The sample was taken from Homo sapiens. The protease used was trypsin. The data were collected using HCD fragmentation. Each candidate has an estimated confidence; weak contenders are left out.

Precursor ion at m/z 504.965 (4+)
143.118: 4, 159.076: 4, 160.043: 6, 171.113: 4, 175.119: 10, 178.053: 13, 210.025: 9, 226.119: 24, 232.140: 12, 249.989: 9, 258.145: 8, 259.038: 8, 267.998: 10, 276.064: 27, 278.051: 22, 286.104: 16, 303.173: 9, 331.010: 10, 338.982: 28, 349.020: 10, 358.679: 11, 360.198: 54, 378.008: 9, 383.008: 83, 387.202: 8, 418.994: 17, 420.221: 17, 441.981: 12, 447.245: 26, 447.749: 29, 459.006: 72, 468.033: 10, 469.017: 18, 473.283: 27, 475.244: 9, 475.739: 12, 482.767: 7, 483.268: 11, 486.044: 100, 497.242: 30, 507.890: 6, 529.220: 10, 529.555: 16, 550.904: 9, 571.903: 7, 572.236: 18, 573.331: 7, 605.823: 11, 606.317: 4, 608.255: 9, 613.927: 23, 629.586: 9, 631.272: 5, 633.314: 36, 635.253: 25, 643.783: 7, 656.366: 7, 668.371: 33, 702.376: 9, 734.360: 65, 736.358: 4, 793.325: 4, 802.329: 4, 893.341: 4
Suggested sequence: none found
Neutral mass: 2015.831 Da